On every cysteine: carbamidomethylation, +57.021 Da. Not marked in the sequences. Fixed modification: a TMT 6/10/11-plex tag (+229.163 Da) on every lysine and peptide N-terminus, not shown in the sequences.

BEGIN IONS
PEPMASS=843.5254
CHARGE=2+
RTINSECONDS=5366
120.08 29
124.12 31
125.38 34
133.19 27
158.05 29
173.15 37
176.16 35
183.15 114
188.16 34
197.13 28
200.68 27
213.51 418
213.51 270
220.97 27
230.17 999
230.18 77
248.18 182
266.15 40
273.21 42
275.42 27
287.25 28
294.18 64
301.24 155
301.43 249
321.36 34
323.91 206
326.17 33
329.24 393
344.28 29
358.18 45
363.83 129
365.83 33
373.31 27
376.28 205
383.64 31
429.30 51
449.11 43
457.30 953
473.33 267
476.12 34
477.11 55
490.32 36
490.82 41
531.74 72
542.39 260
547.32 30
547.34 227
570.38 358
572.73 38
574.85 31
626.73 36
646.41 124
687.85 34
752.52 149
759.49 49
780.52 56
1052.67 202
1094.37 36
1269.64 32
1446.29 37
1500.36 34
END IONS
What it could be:
* VQIPIM[Oxidation]LVGNK: secure, 99%
Explained intensity: 57%; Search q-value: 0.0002; Source protein: GTP-binding protein Rheb (Rheb, Q921J2); Residues: 110-120; Observed mass: 1685.036 Da; Residues the ladder does not order: P4-I5
Fragment annotation: 230.17 [intact tag], 457.30 [b2], 329.24 [b1], 570.38 [b3], 542.39 [a3], 547.34 [y3], 376.28 [y1], 1052.67 [y8-CH4SO], 301.24 [a1], 752.52 [a5], 646.41 [y4], 780.52 [b5], 429.30 [a2], 759.49 [y5], 358.18 [internal-PIM[Oxidation]], 490.32 [y2]

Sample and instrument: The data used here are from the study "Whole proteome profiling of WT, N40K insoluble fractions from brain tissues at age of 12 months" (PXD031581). The sample derives from Mus musculus. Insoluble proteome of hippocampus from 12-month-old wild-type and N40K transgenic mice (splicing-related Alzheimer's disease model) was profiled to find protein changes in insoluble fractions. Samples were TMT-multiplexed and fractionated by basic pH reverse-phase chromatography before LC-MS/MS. Peptides were generated by digestion with trypsin. Spectra were recorded on Q Exactive HF using HCD fragmentation.